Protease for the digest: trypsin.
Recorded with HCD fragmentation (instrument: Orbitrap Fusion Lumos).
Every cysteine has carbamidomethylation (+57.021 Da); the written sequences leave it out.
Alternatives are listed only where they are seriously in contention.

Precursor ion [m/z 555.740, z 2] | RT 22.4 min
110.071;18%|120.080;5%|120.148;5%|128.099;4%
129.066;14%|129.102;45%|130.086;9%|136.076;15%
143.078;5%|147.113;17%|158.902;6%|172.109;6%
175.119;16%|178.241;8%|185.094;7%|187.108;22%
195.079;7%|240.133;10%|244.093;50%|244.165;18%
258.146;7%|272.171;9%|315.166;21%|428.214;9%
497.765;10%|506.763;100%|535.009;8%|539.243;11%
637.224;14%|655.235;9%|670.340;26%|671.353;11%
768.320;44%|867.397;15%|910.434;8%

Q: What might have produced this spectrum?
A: AGDVLEDS[+79.9663]PK (firm)

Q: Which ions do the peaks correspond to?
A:
244.093	b3+
129.102	y1-H2O+
768.320	y6+
670.340	y6-H3PO4+
244.165	y2+
147.113	y1+
867.397	y7+
129.066	b2+
637.224	y5-H2O+
130.086	y1-NH3+
655.235	y5+
428.214	y4-H3PO4+